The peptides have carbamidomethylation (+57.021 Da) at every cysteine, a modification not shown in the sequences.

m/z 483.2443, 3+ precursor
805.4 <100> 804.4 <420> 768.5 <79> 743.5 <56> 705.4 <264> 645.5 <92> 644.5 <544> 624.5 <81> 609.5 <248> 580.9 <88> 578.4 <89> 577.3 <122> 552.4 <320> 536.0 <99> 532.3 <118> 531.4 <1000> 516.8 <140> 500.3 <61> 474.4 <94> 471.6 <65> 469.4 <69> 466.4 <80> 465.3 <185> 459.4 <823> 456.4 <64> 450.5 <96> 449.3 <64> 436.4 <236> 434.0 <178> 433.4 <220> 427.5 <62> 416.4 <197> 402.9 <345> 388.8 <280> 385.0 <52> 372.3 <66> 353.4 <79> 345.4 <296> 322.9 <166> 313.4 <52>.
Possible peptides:
* DDFAQQVLDAGIR (very strong, 99%)
Molecular formula: C62H98N18O22
Monoisotopic mass: 1446.7103 Da
Mass error: +0.5 ppm
Matched intensity: 79%
Neutral mass: 1446.711 Da
Residues whose order the peaks leave open: I12-R13
Matched peaks: 322.9 = y6^2+, 345.4 = y3, 353.4 = b6^2+, 372.3 = y7^2+, 402.9 = b7^2+, 416.4 = y4, 427.5 = y8-H2O^2+, 436.4 = y8^2+, 449.3 = b4, 450.5 = b8-H2O^2+, 459.4 = b8^2+, 500.3 = y9^2+, 516.8 = b9^2+, 531.4 = y5, 532.3 = y5 isotope, 536.0 = y10^2+, 552.4 = b10^2+, 577.3 = b5, 580.9 = b11^2+, 609.5 = y11^2+, 644.5 = y6, 645.5 = y6 isotope, 705.4 = b6, 743.5 = y7, 804.4 = b7, 805.4 = b7 isotope

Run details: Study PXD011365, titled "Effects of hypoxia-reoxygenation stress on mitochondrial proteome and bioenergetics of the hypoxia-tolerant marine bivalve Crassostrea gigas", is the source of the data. The specimen is from Magallana gigas. Recorded for this sample: material: gill mitochondria; extract: phosphoprotein-enriched mitochondrial proteins. Cleavage enzyme: trypsin. The method of fragmentation was CID. Fragment m/z values are accurate only to about 0.5.